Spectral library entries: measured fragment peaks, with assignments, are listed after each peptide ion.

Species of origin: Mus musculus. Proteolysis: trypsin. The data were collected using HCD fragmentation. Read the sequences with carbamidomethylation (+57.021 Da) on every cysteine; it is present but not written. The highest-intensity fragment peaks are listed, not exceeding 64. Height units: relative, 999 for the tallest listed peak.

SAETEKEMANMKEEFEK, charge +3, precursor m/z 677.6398
	102.055   207 "Imm-E"
	104.053   122 "Imm-M"
	120.081   114 "Imm-F"
	129.102   742 "y1-18"
	130.086   250 "y1-17"
	131.081   999 "a2"
	141.066   48 "b2-18"
	147.113   290 "y1"
	159.076   683 "b2"
	171.076   151
	173.092   52 "AE-28 internal"
	185.092   66
	187.071   125
	201.086   68 "AE internal"
	202.082   76
	203.103   61 "ET-28 internal"
	213.087   94 "ET-18 internal"
	213.512   50
	231.097   73 "ET internal"
	240.134   190
	244.093   58
	258.145   205 "y2-18"
	276.155   90 "y2"
	277.118   46 "EF internal"
	284.160   95
	288.118   119 "b3"
	305.578   70
	352.125   53
	369.177   50
	370.136   109
	388.147   69
	400.229   46
	405.207   52 "y6^2"
	423.223   158 "y3"
	470.223   60
	483.771   120
	488.236   63 "ETEK internal"
	552.265   75 "y4"
	618.946   54
	619.279   124
	625.284   49
	663.297   106 "y5-18"
	672.304   55
	681.309   214 "y5"
	683.382   616
	693.308   48 "y11^2"
	757.352   108 "y12^2"
	757.856   139 "y12^2+i"
	775.345   94 "b7"
	793.388   70
	809.405   182 "y6"
	821.876   70 "y13^2"
	853.486   74
	863.885   44 "y14-17^2"
	872.400   125 "y14^2"
	927.914   80 "y15-18^2"
	936.924   89 "y15^2"
	940.447   87 "y7"
	966.535   584
	977.426   46 "b9"
	1054.479   87 "y8"
	1125.523   66 "y9"
	1256.561   58 "y10"
	1385.602   52 "y11"
How sure: near certain

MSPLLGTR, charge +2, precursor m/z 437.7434
	102.055   57
	104.053   224 "Imm-M"
	110.072   150
	113.071   50
	120.081   475
	129.102   107
	130.050   57
	130.086   40
	131.118   37
	133.043   64
	135.122   136
	136.076   62
	136.106   49
	141.066   64
	143.118   85
	146.063   336
	147.113   64
	153.133   83
	157.097   57 "SP-28 internal"
	158.092   209 "y1-17"
	159.091   70
	166.086   225
	175.071   90
	175.119   210 "y1"
	183.149   507 "PL-28 internal"
	185.092   38 "SP internal"
	186.087   71
	186.123   37
	187.960   54
	189.956   44
	191.085   332 "a2"
	196.144   62
	197.128   99
	201.123   86
	211.144   161 "PL internal"
	214.155   44
	219.080   152 "b2"
	225.098   45
	229.118   38
	244.129   39
	252.201   61
	259.139   64 "y2-17"
	268.165   84
	276.064   36
	276.166   53 "y2"
	283.942   65
	292.140   59
	305.571   122
	328.707   499 "y6^2"
	333.192   128 "y3"
	338.182   109
	389.251   55
	446.271   999 "y4"
	448.322   95
	503.297   116
	519.360   40
	527.279   56
	559.355   567 "y5"
	598.314   75
	602.364   38
	656.408   716 "y6"
	689.397   87
	743.441   159 "y7"
	774.419   40
How sure: near certain

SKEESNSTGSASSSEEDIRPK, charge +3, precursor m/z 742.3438
	102.055   88 "Imm-E"
	110.072   246
	127.087   250
	129.102   999 "y1-18"
	143.082   79
	147.113   108 "y1"
	155.081   196
	171.076   212
	172.072   99
	198.124   88 "b2-18"
	216.134   364 "b2"
	244.165   193 "y2"
	301.187   216
	305.568   174
	327.167   75 "b3-18"
	345.177   147 "b3"
	384.186   79
	396.188   131
	400.266   239 "y3"
	401.215   159
	434.730   76 "y7-18^2"
	454.242   100
	474.219   82 "b4"
	487.250   101 "y8^2"
	495.256   212
	513.351   566 "y4"
	530.770   109 "y9^2"
	540.762   77
	574.287   98 "y10^2"
	609.799   98 "y11^2"
	617.801   215
	618.302   261
	620.024   90
	620.277   124
	620.527   99
	628.376   194 "y5"
	682.329   76
	706.291   137
	724.295   81
	757.420   320 "y6"
	789.019   105
	809.374   76
	820.361   96
	826.032   95
	826.366   379
	876.405   78 "y17^2"
	876.906   110 "y17^2+i"
	886.463   223 "y7"
	920.391   93 "b9"
	940.928   86 "y18^2"
	941.430   109 "y18^2+i"
	973.495   315 "y8"
	983.500   94
	989.420   77 "b10-18"
	1005.449   168 "y19^2"
	1007.419   80 "b10"
	1012.427   78
	1060.533   209 "y9"
	1078.469   76 "b11"
	1085.376   115
	1147.563   230 "y10"
	1183.544   77
	1242.497   100
	1243.501   115
How sure: near certain

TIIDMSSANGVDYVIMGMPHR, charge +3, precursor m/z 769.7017
	101.071   108
	102.055   32
	104.053   86 "Imm-M"
	110.071   69 "Imm-H"
	120.081   189
	129.102   119
	135.122   70
	136.075   229 "Imm-Y"
	142.122   32
	143.118   55
	147.112   41
	159.076   32 "SA internal"
	159.091   85
	166.086   31
	169.097   29
	169.133   65
	171.076   36
	171.113   33
	173.128   122
	175.119   132 "y1"
	183.113   41
	186.087   30 "AN internal"
	187.144   999 "a2"
	197.128   68 "b2-18"
	201.123   117 "ID-28 internal"
	211.144   31
	213.086   33
	213.159   57 "VI internal"
	215.139   529 "b2"
	219.080   37 "MS internal"
	221.128   55
	228.134   39
	229.118   93 "ID internal"
	229.154   55
	242.149   33
	245.058   30
	247.074   33 "DM internal"
	249.123   50
	268.165   42
	312.227   31
	318.144   32
	341.181   54
	342.202   38 "IID internal"
	372.166   81
	374.100   35
	392.203   39 "y3-17"
	399.259   175
	409.229   284 "y3"
	443.248   66 "b4"
	506.259   56
	540.269   51 "y4"
	551.353   55
	560.308   55
	597.290   279 "y5"
	728.331   277 "y6"
	752.408   39
	841.414   269 "y7"
	869.400   33
	940.484   105 "y8"
	1066.613   39
	1103.546   84 "y9"
	1218.569   130 "y10"
	1374.666   49 "y12"
	1488.702   29 "y13"
How sure: near certain

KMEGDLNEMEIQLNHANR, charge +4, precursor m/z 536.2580
	101.071   232 "Imm-Q"
	102.056   895 "Imm-E"
	104.053   700 "Imm-M"
	110.072   176 "Imm-H"
	120.081   328
	129.103   513
	131.118   135
	135.122   122
	166.087   157
	167.082   317
	175.119   313 "y1"
	185.092   141
	197.128   499
	214.448   148
	214.460   78
	215.139   581 "EI-28 internal"
	225.123   315 "EI-18 internal"
	226.082   160 "NE-18 internal"
	228.134   81 "LN internal"
	233.095   353 "ME-28 internal"
	242.150   323 "IQ internal"
	243.079   135 "ME-18 internal"
	243.134   119 "EI internal"
	244.093   193 "NE internal"
	249.133   183 "y4^2"
	260.143   152 "b2"
	261.090   613 "ME internal"
	277.119   77
	289.162   234 "y2"
	305.574   261
	312.156   68
	339.167   71
	353.182   274
	360.199   583 "y3"
	362.696   269 "y6^2"
	372.123   69
	389.185   182 "b3"
	409.702   75
	417.719   384
	418.213   806 "y7-17^2"
	426.725   253 "y7^2"
	433.139   83 "MEGD internal"
	483.269   691 "y8^2"
	497.258   650 "y4"
	513.315   73
	530.270   75
	530.772   136
	538.784   455 "y9-18^2"
	543.223   177 "b5-18"
	547.789   488 "y9^2"
	561.234   999 "b5"
	594.275   82 "y5-17"
	599.249   172
	611.301   941 "y5"
	613.307   260 "y10^2"
	674.318   321 "b6"
	724.385   980 "y6"
	771.336   84 "b7-17"
	788.362   243 "b7"
	835.417   143 "y7-17"
	852.445   685 "y7"
	900.380   179 "b8-17"
	917.402   174 "b8"
	965.527   185 "y8"
How sure: near certain